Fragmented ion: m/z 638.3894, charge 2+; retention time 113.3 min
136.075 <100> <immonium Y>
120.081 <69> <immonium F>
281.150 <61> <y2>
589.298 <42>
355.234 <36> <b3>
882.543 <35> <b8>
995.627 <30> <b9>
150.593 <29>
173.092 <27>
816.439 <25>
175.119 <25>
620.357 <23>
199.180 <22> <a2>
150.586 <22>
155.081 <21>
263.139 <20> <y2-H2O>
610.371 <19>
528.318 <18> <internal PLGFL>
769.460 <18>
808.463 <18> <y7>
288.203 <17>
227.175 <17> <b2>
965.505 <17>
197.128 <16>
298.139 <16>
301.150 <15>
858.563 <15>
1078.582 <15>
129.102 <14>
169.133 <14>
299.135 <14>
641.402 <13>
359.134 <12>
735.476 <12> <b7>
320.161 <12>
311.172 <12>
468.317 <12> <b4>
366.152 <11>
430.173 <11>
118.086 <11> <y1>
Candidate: LLQLPLGFLYV (99%)
Modified residues: none | Precursor mass error: +0.3 ppm | Matched intensity: 49% | From protein: N-acetylmuramoyl-L-alanine amidase (PGLYRP2, Q96PD5) | Protein's organism: Homo sapiens | Neutral mass: 1274.764 Da | Residues whose order the peaks leave open: P5-G7

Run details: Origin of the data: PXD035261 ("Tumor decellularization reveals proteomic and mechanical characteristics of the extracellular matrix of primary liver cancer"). The origin of the sample is Homo sapiens. The proteins had been digested by trypsin. Instrument used: Orbitrap Fusion Lumos. Fragmentation used: HCD.